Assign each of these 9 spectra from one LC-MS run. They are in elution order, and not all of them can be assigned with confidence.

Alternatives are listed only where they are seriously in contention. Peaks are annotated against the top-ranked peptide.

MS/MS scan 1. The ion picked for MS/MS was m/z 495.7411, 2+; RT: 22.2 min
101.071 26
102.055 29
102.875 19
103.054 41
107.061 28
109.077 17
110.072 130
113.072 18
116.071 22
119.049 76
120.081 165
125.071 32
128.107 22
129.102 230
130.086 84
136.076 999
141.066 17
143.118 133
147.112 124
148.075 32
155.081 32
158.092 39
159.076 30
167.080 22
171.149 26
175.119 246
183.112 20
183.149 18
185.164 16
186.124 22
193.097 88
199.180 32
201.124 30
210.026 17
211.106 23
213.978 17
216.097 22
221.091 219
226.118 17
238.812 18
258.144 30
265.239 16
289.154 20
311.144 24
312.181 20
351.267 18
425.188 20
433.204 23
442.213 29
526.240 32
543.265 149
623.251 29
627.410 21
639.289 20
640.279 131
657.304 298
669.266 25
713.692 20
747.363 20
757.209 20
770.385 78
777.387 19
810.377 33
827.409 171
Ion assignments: 175.119 (y1 +R), 442.213 (y3 +NH[+15.9949]), 543.265 (y4 +T), 657.304 (y5 +N), 770.385 (y6 +L), 827.409 (y7 +G), 221.091 (b2 +YG), 158.092 (y1-NH3), 311.144 (y2-NH3), 425.188 (y3-NH3), 526.240 (y4-NH3), 639.289 (y5-H2O), 640.279 (y5-NH3), 810.377 (y7-NH3), 193.097 (a2), 216.097 (internal-NT), 110.072 (immonium H), 136.076 (immonium Y)
Candidates, best first:
1) YGLNTNH[+15.9949]R, probability 75%
2) anything else, probability 25%

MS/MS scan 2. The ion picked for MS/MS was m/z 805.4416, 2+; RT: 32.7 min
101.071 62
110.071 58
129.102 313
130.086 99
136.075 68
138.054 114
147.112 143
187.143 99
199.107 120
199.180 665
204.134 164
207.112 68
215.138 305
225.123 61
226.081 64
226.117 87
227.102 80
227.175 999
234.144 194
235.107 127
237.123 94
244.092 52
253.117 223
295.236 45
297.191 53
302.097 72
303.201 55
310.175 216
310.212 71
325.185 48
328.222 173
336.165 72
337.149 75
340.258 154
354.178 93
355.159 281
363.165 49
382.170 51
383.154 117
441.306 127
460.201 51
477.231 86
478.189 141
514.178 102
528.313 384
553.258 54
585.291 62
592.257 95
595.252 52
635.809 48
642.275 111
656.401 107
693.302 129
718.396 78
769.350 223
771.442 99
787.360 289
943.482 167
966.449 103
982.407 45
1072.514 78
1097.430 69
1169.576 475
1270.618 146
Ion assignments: 147.112 (y1 +K), 204.134 (y2 +G), 303.201 (y3 +V), 528.313 (y6 +PGA), 656.401 (y7 +K), 943.482 (y10 +GDD), 1072.514 (y11 +E), 1169.576 (y12 +P), 585.291 (y12²⁺), 1270.618 (y13 +T), 635.809 (y13²⁺), 227.175 (b2 +IL), 340.258 (b3 +I), 441.306 (b4 +T), 129.102 (y1-H2O), 130.086 (y1-NH3), 199.180 (a2), 187.143 (internal-IT-CO), 199.107 (internal-TP), 215.138 (internal-IT), 226.117 (internal-PGA), 227.102 (internal-PE), 302.097 (internal-EGD), 310.212 (internal-LIT-H2O), 325.185 (internal-PGAV), 328.222 (internal-LIT), 514.178 (internal-PEGDD), 642.275 (internal-PEGDDK)
Candidates, best first:
1) ILITPEGDDKPGAVGK, probability 99%
Monoisotopic mass: 1608.8723 Da | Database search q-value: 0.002 | Cleavage: one end was not made by the enzyme | Residues whose order the peaks leave open: G7-D9, P11-A13

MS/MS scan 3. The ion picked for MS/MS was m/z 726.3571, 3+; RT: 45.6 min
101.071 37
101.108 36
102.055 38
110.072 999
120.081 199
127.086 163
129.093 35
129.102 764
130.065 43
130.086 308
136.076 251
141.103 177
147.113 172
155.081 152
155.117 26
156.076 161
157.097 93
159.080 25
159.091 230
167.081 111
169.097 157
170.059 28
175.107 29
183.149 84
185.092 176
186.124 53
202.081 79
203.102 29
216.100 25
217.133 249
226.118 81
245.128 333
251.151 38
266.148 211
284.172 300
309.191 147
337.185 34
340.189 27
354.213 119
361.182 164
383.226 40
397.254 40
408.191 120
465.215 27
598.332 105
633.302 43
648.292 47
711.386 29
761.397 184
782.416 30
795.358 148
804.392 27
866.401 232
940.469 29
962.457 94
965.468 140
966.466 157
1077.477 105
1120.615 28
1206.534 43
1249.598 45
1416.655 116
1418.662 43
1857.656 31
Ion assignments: 147.113 (y1 +K), 284.172 (y2 +H), 397.254 (y3 +L), 711.386 (y6 +GEQ), 782.416 (y7 +A), 940.469 (y9 +GT), 1077.477 (y10 +D[+21.9819]), 1206.534 (y11 +E), 1416.655 (y13 +PL), 186.124 (b2 +KG), 354.213 (b4 +PA), 598.332 (b6 +PF), 761.397 (b7 +Y), 129.102 (y1-H2O), 130.086 (y1-NH3), 169.097 (b2-NH3), 266.148 (b3-NH3), 337.185 (b4-NH3), 217.133 (b5-H2O²⁺), 101.108 (a1), 127.086 (internal-GP-CO), 155.081 (internal-GP), 226.118 (internal-GPA), 245.128 (internal-PF), 251.151 (internal-LH), 340.189 (internal-PLE), 408.191 (internal-PFY), 101.071 (immonium Q), 102.055 (immonium E), 110.072 (immonium H), 120.081 (immonium F), 136.076 (immonium Y)
Candidates, best first:
1) KGPAPFYPLEDGTAGEQLHK and a sodium ion in place of a proton (+21.982 Da), position not fixed by the fragments, probability 90%

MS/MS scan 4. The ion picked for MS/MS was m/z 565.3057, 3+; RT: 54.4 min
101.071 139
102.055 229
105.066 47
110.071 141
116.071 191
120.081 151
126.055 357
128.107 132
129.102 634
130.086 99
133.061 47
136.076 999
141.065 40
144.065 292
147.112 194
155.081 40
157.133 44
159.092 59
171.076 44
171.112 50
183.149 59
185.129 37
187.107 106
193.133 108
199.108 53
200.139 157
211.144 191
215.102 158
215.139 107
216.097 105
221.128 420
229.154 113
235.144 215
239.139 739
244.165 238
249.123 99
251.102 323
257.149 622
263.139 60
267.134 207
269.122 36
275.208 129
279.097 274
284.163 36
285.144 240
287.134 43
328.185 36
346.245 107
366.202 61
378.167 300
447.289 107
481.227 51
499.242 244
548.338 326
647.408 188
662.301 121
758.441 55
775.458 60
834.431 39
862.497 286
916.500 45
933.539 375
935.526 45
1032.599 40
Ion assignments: 147.112 (y1 +K), 275.208 (y2 +K), 346.245 (y3 +A), 447.289 (y4 +T), 548.338 (y5 +T), 647.408 (y6 +V), 775.458 (y7 +Q), 862.497 (y8 +S), 933.539 (y9 +A), 1032.599 (y10 +V), 285.144 (b2 +[+42.0106]-EI), 499.242 (b4 +VD), 662.301 (b5 +Y), 129.102 (y1-H2O), 130.086 (y1-NH3), 758.441 (y7-NH3), 916.500 (y9-NH3), 267.134 (b2-H2O), 366.202 (b3-H2O), 481.227 (b4-H2O), 144.065 (a1), 257.149 (a2), 171.112 (internal-VA), 187.107 (internal-VD-CO), 200.139 (internal-AK), 215.102 (internal-VD), 216.097 (internal-SQ), 235.144 (internal-YV-CO), 251.102 (internal-DY-CO), 263.139 (internal-YV), 269.122 (internal-ASQ-H2O), 279.097 (internal-DY), 287.134 (internal-ASQ), 328.185 (internal-IVD), 378.167 (internal-VDY), 101.071 (immonium Q), 102.055 (immonium E), 136.076 (immonium Y)
Candidates, best first:
1) [+42.0106]-EIVDYVASQVTTAKK, probability 70%
2) anything else, probability 30%

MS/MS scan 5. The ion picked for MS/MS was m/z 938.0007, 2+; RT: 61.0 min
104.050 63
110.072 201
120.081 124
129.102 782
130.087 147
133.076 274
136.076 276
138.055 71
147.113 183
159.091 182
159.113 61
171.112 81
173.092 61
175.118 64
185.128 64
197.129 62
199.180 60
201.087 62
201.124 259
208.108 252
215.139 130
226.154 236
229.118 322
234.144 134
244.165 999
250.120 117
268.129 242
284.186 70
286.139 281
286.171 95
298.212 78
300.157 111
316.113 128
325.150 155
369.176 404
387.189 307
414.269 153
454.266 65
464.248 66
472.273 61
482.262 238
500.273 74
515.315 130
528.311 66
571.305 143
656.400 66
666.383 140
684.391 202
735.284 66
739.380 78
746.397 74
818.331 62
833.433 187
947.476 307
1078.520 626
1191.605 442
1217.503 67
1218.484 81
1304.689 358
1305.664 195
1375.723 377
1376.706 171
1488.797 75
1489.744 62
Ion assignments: 147.113 (y1 +K), 244.165 (y2 +P), 414.269 (y4 +GL), 515.315 (y5 +T), 746.397 (y8 +SGS), 833.433 (y9 +S), 947.476 (y10 +N), 1078.520 (y11 +M), 1191.605 (y12 +I), 1304.689 (y13 +L), 1375.723 (y14 +A), 1488.797 (y15 +I), 286.139 (b2 +[+42.0106]-DK), 387.189 (b3 +T), 500.273 (b4 +I), 571.305 (b5 +A), 684.391 (b6 +L), 129.102 (y1-H2O), 130.087 (y1-NH3), 226.154 (y2-H2O), 268.129 (b2-H2O), 369.176 (b3-H2O), 482.262 (b4-H2O), 666.383 (b6-H2O), 472.273 (a4), 656.400 (a6), 171.112 (internal-GL), 185.128 (internal-IA), 197.129 (internal-TI-H2O), 215.139 (internal-TI), 298.212 (internal-IAL), 104.050 (immonium M)
Candidates, best first:
1) [+42.0106]-DKTIALIMNSSGSTGLPK, probability 65%
2) DK[+42.0106]TIALIMNSSGSTGLPK, probability 25%
Localization is not certain.

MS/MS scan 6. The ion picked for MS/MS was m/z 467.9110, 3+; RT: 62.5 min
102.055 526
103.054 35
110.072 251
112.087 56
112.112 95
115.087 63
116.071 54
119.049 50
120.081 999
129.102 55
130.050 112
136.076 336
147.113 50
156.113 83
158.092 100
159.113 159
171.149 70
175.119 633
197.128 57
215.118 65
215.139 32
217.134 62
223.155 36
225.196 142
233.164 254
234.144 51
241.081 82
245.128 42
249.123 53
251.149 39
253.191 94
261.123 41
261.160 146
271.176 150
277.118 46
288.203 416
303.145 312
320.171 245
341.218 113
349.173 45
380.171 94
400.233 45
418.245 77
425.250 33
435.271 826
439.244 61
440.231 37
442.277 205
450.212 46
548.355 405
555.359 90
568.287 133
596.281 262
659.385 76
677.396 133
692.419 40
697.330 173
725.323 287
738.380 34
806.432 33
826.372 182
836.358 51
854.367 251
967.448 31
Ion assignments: 175.119 (y1 +R), 288.203 (y2 +L), 435.271 (y3 +F), 548.355 (y4 +L), 677.396 (y5 +E), 806.432 (y6 +E), 320.171 (b2 +YR), 596.281 (b4 +FE), 725.323 (b5 +E), 854.367 (b6 +E), 967.448 (b7 +L), 158.092 (y1-NH3), 271.176 (y2-NH3), 418.245 (y3-NH3), 659.385 (y5-H2O), 303.145 (b2-NH3), 450.212 (b3-NH3), 836.358 (b6-H2O), 439.244 (a3), 568.287 (a4), 697.330 (a5), 826.372 (a6), 233.164 (internal-LF-CO), 249.123 (internal-FE-CO), 261.160 (internal-LF), 277.118 (internal-FE), 102.055 (immonium E), 112.087 (immonium R-NH3), 120.081 (immonium F), 136.076 (immonium Y)
Candidates, best first:
1) YRFEEELFLR, probability 99%
Monoisotopic mass: 1400.7089 Da | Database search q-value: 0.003 | Cleavage: one end was not made by the enzyme | Residues whose order the peaks leave open: Y1-R2, F3-E4

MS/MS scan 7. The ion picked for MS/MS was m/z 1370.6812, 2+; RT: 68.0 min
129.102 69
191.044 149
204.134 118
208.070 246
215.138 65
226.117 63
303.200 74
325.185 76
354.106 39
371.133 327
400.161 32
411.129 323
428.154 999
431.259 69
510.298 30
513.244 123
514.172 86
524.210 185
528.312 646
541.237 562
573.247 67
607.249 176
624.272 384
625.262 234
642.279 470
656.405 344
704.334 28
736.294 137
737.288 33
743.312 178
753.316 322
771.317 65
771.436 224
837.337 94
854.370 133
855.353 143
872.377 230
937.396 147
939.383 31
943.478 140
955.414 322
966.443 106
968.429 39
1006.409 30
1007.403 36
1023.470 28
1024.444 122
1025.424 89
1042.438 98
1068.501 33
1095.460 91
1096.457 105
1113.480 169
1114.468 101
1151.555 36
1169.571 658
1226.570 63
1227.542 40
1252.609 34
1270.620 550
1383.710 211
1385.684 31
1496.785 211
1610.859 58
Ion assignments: -
Candidates, best first: unidentified

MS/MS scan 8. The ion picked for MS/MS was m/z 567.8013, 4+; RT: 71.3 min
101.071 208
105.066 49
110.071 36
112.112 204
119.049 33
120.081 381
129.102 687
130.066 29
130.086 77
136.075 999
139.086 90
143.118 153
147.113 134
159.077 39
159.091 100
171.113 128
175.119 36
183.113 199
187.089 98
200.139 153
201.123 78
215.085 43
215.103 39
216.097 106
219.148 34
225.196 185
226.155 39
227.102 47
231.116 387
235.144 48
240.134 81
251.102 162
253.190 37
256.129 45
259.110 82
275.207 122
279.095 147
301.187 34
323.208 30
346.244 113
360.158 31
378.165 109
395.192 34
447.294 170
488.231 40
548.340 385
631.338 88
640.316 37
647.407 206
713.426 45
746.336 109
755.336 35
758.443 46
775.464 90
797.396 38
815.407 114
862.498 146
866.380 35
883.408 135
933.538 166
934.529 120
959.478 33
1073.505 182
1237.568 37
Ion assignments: 147.113 (y1 +K), 275.207 (y2 +K), 346.244 (y3 +A), 447.294 (y4 +T), 548.340 (y5 +T), 647.407 (y6 +V), 775.464 (y7 +Q), 862.498 (y8 +S), 933.538 (y9 +A), 259.110 (b2 +[+26.0157]-TM), 360.158 (b3 +T), 746.336 (b6 +EKE), 129.102 (y1-H2O), 130.086 (y1-NH3), 758.443 (y7-NH3), 231.116 (a2), 143.118 (internal-VA-CO), 159.077 (internal-AS), 171.113 (internal-VA), 183.113 (internal-VT-H2O), 200.139 (internal-AK), 201.123 (internal-VT), 215.103 (internal-VD), 216.097 (internal-SQ), 251.102 (internal-DY-CO), 279.095 (internal-DY), 301.187 (internal-TAK), 378.165 (internal-VDY), 488.231 (internal-TEKE), 101.071 (immonium Q), 136.075 (immonium Y)
Candidates, best first:
1) [+26.0157]-TMTEKEIVDYVASQVTTAKK, probability 90%
Monoisotopic mass: 2267.1719 Da | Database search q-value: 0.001 | Residues whose order the peaks leave open: T1-M2, E4-E6, I7-V11

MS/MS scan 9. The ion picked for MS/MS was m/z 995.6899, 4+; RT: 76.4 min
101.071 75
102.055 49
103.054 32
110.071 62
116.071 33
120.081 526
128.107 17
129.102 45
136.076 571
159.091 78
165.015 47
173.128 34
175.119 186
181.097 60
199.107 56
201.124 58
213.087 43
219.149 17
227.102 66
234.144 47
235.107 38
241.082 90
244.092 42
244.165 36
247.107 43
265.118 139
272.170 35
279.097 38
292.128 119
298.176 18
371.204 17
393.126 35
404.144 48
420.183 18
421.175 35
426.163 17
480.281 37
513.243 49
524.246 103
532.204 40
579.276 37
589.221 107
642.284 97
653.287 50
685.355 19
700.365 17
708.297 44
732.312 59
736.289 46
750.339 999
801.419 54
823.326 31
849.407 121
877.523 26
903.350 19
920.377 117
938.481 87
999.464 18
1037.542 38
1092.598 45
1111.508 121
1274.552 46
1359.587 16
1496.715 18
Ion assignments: 175.119 (y1 +R), 524.246 (y4 +SFD), 653.287 (y5 +E), 750.339 (y6 +P), 849.407 (y7 +V), 1111.508 (y9 +DF), 420.183 (y3-NH3), 241.082 (b2-H2O), 404.144 (b3-H2O), 532.204 (b4-H2O), 589.221 (b5-H2O), 736.289 (b6-H2O), 116.071 (a1), 173.128 (internal-VT-CO), 199.107 (internal-PE-CO), 201.124 (internal-VT), 227.102 (internal-PE), 235.107 (internal-SF), 244.092 (internal-NE), 247.107 (internal-YT-H2O), 265.118 (internal-YT), 279.097 (internal-DY), 292.128 (internal-YQ), 426.163 (internal-YDF), 513.243 (internal-PPGFN), 642.284 (internal-PPGFNE), 708.297 (internal-PGFNEY), 101.071 (immonium Q), 102.055 (immonium E), 110.071 (immonium H), 120.081 (immonium F), 136.076 (immonium Y)
Candidates, best first:
1) [+42.0106]-TDYQGFQSM[+15.9949]YTFVTSHLPPGFNEYDFVPESFDR, probability 15%
2) [+42.0106]-TDYQGFQSMYTFVTSHLPP[+15.9949]GFNEYDFVPESFDR, probability 15%
3) anything else, probability 70%
Localization is not certain.

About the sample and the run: Enzyme used for proteolysis: trypsin. Note that the data were acquired on Q Exactive with HCD fragmentation.